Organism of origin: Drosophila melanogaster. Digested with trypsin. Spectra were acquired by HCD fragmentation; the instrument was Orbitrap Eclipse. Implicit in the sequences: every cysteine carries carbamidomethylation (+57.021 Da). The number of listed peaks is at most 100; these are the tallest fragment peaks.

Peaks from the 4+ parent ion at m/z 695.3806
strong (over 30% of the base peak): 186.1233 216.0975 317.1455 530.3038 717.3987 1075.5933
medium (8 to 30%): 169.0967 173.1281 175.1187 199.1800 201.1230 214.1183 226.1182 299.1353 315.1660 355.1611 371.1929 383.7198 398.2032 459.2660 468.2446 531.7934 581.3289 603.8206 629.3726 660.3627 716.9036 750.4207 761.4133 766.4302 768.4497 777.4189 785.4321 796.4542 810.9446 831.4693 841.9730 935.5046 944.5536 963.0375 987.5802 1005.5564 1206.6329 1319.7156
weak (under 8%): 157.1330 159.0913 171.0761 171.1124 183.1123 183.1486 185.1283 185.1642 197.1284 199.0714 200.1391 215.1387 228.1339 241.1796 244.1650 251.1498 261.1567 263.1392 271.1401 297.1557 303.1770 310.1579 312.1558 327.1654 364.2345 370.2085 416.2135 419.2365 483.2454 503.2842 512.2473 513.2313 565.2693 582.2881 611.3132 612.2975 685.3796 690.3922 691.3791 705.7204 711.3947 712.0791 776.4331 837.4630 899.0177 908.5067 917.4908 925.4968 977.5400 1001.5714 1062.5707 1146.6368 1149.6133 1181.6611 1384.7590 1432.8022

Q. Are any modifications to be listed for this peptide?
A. Nope.

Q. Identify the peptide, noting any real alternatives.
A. TNTVNVPQEIIHLIGSGPAAHVAGVAGR (0.99)

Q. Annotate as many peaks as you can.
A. 169.10 is internal PA | 171.11 is internal IG | 173.13 is internal TV-CO | 175.12 is y1 | 183.11 is internal TV-H2O | 186.12 is internal VN-CO | 197.13 is internal VP | 199.07 is b2-NH3 | 201.12 is internal TV | 214.12 is internal VN | 216.10 is b2 | 226.12 is internal PQ | 228.13 is internal VAG | 251.15 is internal IH | 297.16 is internal GPAA | 299.14 is b3-H2O | 303.18 is y3 | 315.17 is internal NTV | 317.15 is b3 | 355.16 is internal PQE | 364.23 is internal IIH | 371.19 is internal QEI | 383.72 is y8^2 | 398.20 is b4-H2O | 416.21 is b4 | 419.24 is y9^2 | 459.27 is y5 | 468.24 is internal PQEI | 503.28 is y11^2 | 512.25 is b5-H2O | 513.23 is b5-NH3 | 530.30 is y6 | 531.79 is y12^2 | 581.33 is internal PQEII | 603.82 is y14^2 | 611.31 is b6-H2O | 612.30 is b6-NH3 | 629.37 is y7 | 660.36 is y15^2 | 716.90 is y16^2 | 717.40 is y22^3 | 766.43 is y8 | 776.43 is y17-H2O^2 | 785.43 is y17^2 | 837.46 is y9 | 841.97 is y18^2 | 908.51 is y10 | 963.04 is y20^2 | 1005.56 is y11 | 1062.57 is y12 | 1075.59 is y22^2 | 1149.61 is y13 | 1206.63 is y14 | 1319.72 is y15 | 1432.80 is y16

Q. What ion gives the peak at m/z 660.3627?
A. m/z 660.3627 represents y15^2, namely the last 15 residues (IGSGPAAHVAGVAGR), charge 2+.

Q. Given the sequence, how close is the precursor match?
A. Calculated m/z: 695.3807; error: -0.1 ppm.

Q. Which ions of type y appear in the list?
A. y1, y3, y5, y6, y7, y8, y9, y10, y11, y12, y13, y14, y15, y16, y17, y18, y20 and y22.